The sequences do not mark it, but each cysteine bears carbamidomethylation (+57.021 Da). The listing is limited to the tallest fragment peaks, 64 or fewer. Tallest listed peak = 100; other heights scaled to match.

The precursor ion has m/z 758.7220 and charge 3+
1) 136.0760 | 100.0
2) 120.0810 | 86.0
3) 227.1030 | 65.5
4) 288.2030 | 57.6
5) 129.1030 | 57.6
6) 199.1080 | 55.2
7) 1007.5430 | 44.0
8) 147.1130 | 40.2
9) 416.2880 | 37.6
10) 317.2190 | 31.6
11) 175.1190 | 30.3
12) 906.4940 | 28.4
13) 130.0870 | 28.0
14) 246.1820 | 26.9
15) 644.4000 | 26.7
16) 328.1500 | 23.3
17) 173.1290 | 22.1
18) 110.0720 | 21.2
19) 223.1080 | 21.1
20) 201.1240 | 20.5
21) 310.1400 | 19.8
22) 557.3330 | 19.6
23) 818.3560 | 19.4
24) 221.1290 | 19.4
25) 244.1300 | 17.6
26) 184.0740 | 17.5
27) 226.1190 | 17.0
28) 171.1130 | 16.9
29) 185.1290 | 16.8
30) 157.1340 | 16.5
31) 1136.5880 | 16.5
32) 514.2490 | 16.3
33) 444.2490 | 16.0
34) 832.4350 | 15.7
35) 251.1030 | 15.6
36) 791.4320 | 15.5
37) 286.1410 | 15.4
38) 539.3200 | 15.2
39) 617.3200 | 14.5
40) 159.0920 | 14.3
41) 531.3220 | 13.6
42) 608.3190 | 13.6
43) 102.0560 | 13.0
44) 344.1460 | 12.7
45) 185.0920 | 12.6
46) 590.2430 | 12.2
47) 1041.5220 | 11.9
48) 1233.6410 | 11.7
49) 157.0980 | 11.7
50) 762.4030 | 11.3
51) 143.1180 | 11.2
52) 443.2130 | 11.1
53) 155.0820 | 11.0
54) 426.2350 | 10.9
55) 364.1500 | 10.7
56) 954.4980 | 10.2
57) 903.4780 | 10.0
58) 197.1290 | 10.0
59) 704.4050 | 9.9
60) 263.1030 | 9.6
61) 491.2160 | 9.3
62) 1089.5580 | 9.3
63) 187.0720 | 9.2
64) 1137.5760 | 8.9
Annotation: imm Y at 136.0760, imm F at 120.0810, int. PE at 227.1030, y1-H2O at 129.1030, int. PE-CO at 199.1080, y9 at 1007.5430, y1 at 147.1130, y4 at 416.2880, y3 at 317.2190, y8 at 906.4940, y1-NH3 at 130.0870, y2 at 246.1820, y6 at 644.4000, int. PET at 328.1500, a2 at 173.1290, int. SY-CO at 223.1080, b2 at 201.1240, int. PET-H2O at 310.1400, b5 at 557.3330, int. DK at 244.1300, int. VA at 171.1130, y10 at 1136.5880, b4 at 444.2490, int. SY at 251.1030, b7 at 791.4320, int. DVA at 286.1410, b5-H2O at 539.3200, y11 2+ at 617.3200, y11-H2O 2+ at 608.3190, imm E at 102.0560, int. DLD at 344.1460, int. SP at 185.0920, b9 at 1041.5220, y11 at 1233.6410, int. SP-CO at 157.0980, int. VA-CO at 143.1180, int. DLDV at 443.2130, b4-H2O at 426.2350, int. TFD at 364.1500, b8 at 954.4980, b6 at 704.4050, int. FD at 263.1030, int. FDLD at 491.2160
Proposed sequence: LSDKIFSYSPETFDLDVAVK, 99%
Molecular formula: C105H160N22O34
Mass error: -1.1 ppm
Intensity explained: 75%
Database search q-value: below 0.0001
Source protein: assimilatory sulfite reductase (NADPH) (cys-2, Q7RZE3)
Residues: 26-45
Organism: Neurospora crassa
Neutral mass: 2273.144 Da
Stretches of unproven order: L1-S2, D3-K4, F13-D14, L15-D16

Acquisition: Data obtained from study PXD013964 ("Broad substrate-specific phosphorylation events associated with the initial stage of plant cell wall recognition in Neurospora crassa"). Biological source: Neurospora crassa. Sample conditions: strain: FGSC 2489; genotype: wild type; medium: Vogel's salts, pre-grown on 2% sucrose; treatment: D-galacturonic acid + L-rhamnose; dose: 1 mM each; time: 2 minute. Proteins were cut into peptides with trypsin. MS/MS acquired on Q Exactive.